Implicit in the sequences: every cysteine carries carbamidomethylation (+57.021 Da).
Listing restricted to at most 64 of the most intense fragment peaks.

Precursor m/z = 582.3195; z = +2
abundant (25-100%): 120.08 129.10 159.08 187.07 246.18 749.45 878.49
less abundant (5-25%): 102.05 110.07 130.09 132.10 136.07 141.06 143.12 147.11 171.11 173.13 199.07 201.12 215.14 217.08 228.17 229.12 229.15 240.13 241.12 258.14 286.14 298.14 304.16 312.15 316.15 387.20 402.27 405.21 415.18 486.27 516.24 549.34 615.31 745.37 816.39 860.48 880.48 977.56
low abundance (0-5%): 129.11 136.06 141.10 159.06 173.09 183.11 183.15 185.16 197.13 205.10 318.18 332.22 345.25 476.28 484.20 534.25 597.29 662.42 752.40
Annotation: 246.18 = y2 +KV, 345.25 = y3 +V, 402.27 = y4 +G, 549.34 = y5 +F, 662.42 = y6 +I, 749.45 = y7 +S, 878.49 = y8 +E, 977.56 = y9 +V, 187.07 = b2 +DA, 286.14 = b3 +V, 415.18 = b4 +E, 228.17 = y2-H2O, 229.15 = y2-NH3, 860.48 = y8-H2O, 484.20 = b5-H2O, 597.29 = b6-H2O, 159.08 = a2, 258.14 = a3, 143.12 = internal-AV-CO, 171.11 = internal-AV, 173.13 = internal-SI-CO, 183.11 = internal-SI-H2O, 199.07 = internal-ES-H2O, 201.12 = internal-SI, 205.10 = internal-FG, 217.08 = internal-ES, 229.12 = internal-VE, 298.14 = internal-VES-H2O, 304.16 = internal-FGV, 316.15 = internal-VES, 318.18 = internal-IFG, 405.21 = internal-SIFG, 102.05 = Imm-E, 120.08 = Imm-F
Top candidate: DAVESIFGVKV, confident
Elemental formula: C53H86N12O17
Precursor error: +0.9 ppm
Intensity explained: 67%
Backbone bonds with an ion: 8 of 10
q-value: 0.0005
Protein: Large ribosomal subunit protein uL23 (rplW, P42924)
Location: 41-51
Protein's organism: Bacillus subtilis
Measured neutral mass: 1162.624 Da
Order not shown by the fragments: D1-A2, K10-V11

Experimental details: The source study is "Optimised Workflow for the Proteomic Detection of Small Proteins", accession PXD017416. Taxon: Bacillus subtilis subsp. subtilis str. 168. Sample conditions: strain: 168 trp+; material: cells (intracellular proteins); extract: Lys-C digest; method: Q Exactive, HCD. Fragmented by HCD.